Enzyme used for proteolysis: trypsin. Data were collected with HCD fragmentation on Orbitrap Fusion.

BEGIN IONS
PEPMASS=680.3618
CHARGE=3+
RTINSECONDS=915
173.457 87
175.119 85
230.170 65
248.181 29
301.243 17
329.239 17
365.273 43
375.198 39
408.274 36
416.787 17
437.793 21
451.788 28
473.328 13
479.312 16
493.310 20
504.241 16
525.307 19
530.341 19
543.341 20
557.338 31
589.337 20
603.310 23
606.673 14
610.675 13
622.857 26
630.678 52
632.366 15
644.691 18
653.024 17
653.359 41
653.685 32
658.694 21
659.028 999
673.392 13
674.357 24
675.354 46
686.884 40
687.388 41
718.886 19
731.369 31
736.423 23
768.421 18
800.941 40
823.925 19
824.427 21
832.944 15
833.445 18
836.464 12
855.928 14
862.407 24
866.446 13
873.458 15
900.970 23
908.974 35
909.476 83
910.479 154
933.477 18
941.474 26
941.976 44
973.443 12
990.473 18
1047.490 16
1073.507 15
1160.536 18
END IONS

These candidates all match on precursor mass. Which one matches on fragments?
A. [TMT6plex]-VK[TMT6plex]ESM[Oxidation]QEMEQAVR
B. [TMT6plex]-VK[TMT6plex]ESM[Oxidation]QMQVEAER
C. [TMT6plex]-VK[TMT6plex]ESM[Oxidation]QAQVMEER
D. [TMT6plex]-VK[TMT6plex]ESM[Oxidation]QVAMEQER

The answer is B. Matching b and y ions: 9 for A, 16 for B, 9 for C and 9 for D.

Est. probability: 99%
Peak assignments: 175.119 -> y1, 230.170 -> tag ion, 301.243 -> a1, 329.239 -> b1, 375.198 -> y3, 408.274 -> b3++, 451.788 -> b4++, 504.241 -> y4, 525.307 -> b5++, 589.337 -> b6++, 603.310 -> y5, 659.028 -> parent-CH4SO+++, 674.357 -> parent-H2O+++, 718.886 -> b8++, 731.369 -> y6, 768.421 -> b9++, 823.925 -> y12-CH4SO++, 824.427 -> b10-NH3++, 832.944 -> b10++, 833.445 -> b10++ isotope, 855.928 -> y12++, 862.407 -> y7, 973.443 -> y8-NH3, 990.473 -> y8, 1073.507 -> y9-CH4SO, 1160.536 -> y10-CH4SO